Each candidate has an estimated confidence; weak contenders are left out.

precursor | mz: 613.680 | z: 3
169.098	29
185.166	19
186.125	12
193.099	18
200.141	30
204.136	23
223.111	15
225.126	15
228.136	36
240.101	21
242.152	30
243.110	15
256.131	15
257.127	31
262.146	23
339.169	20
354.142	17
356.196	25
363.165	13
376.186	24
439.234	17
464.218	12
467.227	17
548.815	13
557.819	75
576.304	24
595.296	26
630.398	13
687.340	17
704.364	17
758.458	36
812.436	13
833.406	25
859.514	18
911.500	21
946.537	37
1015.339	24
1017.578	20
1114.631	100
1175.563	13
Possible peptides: {"GAQQNIIPASTGAAK(+57.02)AVGK": "35%"}
Annotated peaks:
186.125  y2-H2O+
204.136  y2+
228.136  internal AVG
240.101  b3-NH3+
256.131  internal PAS
257.127  b3+
356.196  internal QNI
548.815  y12-H2O++
557.819  y12++
630.398  y6+
758.458  y8+
859.514  y9+
946.537  y10+
1017.578  y11+
1114.631  y12+

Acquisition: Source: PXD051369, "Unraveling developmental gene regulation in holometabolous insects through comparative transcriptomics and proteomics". Sample source (organism): Bombyx mori. Recorded for this sample: material: whole animal; time: egg, freshly laid (white); stage: egg. Proteolysis was carried out with trypsin. Recorded with HCD fragmentation (instrument: Orbitrap Exploris 480).